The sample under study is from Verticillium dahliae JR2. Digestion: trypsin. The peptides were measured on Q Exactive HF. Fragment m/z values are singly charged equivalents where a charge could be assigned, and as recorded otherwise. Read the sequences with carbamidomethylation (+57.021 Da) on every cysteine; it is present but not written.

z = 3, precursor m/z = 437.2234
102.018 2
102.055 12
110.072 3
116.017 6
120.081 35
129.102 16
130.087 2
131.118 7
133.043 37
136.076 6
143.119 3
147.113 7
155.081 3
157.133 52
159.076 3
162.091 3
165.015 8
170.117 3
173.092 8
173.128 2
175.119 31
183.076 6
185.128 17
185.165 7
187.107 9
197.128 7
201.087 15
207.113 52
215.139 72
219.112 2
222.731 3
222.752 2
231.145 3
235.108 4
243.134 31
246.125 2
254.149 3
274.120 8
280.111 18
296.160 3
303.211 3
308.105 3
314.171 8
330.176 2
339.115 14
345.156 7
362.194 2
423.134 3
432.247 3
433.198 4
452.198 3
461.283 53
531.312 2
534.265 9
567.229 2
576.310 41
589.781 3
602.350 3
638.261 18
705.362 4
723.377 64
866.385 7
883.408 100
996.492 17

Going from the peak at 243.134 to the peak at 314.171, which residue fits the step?
Gap of 71.037 observed, consistent with residue mass 71.037 for alanine (A).

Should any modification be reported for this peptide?
No, none to report.

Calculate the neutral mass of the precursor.
In daltons, 1308.648, from (m/z − 1.00728) × 3.

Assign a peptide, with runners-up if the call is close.
1. LEALCFDGTKR, probability 0.99

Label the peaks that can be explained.
102.055 is Imm-E; 120.081 is Imm-F; 133.043 is Imm-C(cam); 157.133 is int. AL-CO; 159.076 is int. GT; 173.092 is int. EA-CO; 175.119 is y1; 183.076 is int. EA-H2O; 185.128 is int. AL; 201.087 is int. EA; 215.139 is a2; 231.145 is y4^2; 243.134 is b2; 246.125 is int. LC-CO; 274.120 is int. LC; 280.111 is int. CF-CO; 296.160 is b3-H2O; 303.211 is y2; 308.105 is int. CF; 314.171 is b3; 345.156 is int. ALC; 362.194 is y6^2; 423.134 is int. CFD; 433.198 is y7-H2O^2; 461.283 is y4; 534.265 is y9^2; 576.310 is y5; 589.781 is y10-H2O^2; 705.362 is y6-H2O; 723.377 is y6; 866.385 is y7-NH3; 883.408 is y7; 996.492 is y8

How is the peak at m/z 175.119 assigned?
m/z 175.119 is labelled y1, which refers to the last residue (R), charge 1+.